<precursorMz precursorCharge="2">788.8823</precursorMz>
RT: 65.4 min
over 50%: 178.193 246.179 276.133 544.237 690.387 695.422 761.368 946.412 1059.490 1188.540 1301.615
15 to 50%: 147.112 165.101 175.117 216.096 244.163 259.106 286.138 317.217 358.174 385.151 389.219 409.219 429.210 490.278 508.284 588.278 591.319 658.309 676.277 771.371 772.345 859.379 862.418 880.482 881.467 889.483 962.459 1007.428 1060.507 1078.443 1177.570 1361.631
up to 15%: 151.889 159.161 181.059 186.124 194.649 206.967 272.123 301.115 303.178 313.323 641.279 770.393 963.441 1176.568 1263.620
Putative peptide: FQLEISSNPEEQR
Certainty: 0.99
Other possibilities: none in contention
PTMs: none; Theoretical neutral mass: 1575.7529 Da; Mass error: -1.8 ppm; Cleavages seen: 9 of 12; Protein match: Bridge-like lipid transfer protein family member 2 (BLTP2, Q14667); Protein positions: 1799-1811; Organism: Homo sapiens; Measured neutral mass: 1575.750 Da; Residues the ladder does not order: F1-Q2, P9-E11
Explained peaks: {"175.117": "y1 +R", "303.178": "y2 +Q", "658.309": "y5 +PEE", "772.345": "y6 +N", "859.379": "y7 +S", "946.412": "y8 +S", "1059.490": "y9 +I", "1188.540": "y10 +E", "1301.615": "y11 +L", "276.133": "b2 +FQ", "389.219": "b3 +L", "544.237": "y4-NH3", "641.279": "y5-NH3", "259.106": "b2-NH3"}

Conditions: Taxon: Homo sapiens. Proteolysis: trypsin. Measurements were performed with Orbitrap Fusion Lumos as the instrument.